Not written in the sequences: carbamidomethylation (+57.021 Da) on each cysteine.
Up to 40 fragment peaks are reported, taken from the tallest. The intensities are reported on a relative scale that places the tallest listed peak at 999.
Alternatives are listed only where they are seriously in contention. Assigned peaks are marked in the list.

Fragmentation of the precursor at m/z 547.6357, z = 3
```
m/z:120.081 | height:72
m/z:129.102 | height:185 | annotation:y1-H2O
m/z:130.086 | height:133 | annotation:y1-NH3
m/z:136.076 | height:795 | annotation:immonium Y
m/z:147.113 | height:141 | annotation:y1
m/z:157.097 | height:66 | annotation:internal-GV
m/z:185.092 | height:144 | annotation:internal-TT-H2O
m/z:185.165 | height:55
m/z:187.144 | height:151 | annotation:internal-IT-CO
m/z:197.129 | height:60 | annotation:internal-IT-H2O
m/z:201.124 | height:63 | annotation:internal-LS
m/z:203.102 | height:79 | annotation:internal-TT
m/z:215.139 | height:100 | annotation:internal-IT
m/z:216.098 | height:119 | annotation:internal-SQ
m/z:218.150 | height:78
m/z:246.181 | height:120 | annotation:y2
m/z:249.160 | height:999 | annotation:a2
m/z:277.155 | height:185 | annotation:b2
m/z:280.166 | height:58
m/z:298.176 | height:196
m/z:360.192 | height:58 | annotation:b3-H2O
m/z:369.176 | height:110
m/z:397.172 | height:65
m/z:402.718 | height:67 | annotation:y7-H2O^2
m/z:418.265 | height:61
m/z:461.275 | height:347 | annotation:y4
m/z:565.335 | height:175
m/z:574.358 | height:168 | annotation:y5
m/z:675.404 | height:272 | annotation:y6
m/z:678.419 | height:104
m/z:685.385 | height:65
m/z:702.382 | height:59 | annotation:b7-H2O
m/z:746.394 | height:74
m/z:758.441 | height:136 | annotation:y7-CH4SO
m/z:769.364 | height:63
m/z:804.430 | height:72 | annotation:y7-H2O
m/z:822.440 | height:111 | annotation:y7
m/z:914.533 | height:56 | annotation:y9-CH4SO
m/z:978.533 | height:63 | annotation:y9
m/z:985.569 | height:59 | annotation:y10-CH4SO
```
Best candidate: YITTIAGVM[+15.9949]TLSQVK (confidence 0.99)
PTMs: oxidation on M9; Molecular formula: C73H125N17O23S; Intensity explained: 80%; From protein: Tumor necrosis factor receptor superfamily member 6 (FAS, P25445); Position in protein: 232-246; Precursor neutral mass: 1639.885 Da

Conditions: organism=Homo sapiens. The peptides result from digestion with trypsin. Fragmented by HCD.